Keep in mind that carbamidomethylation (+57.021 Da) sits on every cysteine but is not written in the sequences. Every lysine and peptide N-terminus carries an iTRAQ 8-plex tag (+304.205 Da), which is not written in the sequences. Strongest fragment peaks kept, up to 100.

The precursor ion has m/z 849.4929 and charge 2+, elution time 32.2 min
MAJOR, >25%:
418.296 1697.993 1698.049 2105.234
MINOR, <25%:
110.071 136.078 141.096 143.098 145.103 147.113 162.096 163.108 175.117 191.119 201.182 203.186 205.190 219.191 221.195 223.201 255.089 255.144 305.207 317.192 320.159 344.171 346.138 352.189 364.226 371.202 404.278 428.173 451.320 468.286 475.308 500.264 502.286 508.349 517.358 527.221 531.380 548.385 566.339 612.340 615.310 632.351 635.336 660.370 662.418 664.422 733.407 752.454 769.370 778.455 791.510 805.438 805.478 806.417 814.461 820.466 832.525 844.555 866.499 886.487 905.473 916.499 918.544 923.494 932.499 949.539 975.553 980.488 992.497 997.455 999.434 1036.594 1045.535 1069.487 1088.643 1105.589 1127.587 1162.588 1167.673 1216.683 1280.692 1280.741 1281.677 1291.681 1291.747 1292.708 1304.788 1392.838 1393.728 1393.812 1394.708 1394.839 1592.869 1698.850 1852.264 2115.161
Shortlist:
1. LLMIGDSGVGK (90%)
Calculated monoisotopic mass: 1697.0007 Da
Precursor mass error: -17.3 ppm
Matched intensity: 14%
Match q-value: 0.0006
Observed mass: 1696.971 Da
Residues whose order the peaks leave open: D6-S7, G8-V9
Identified fragments:
b1+ 418.296
y1+ 451.320
y2+ 508.349
b2+ 531.380
y10-NH3++ 632.351
b3+ 662.418
y4+ 664.422
b5+ 832.525
y6+ 866.499
y7+ 923.494
y8+ 1036.594
y10+ 1280.741

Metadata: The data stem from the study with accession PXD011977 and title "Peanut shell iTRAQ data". The sample analysed here came from Arachis hypogaea. The protease here was trypsin. Which instrument? TripleTOF 5600.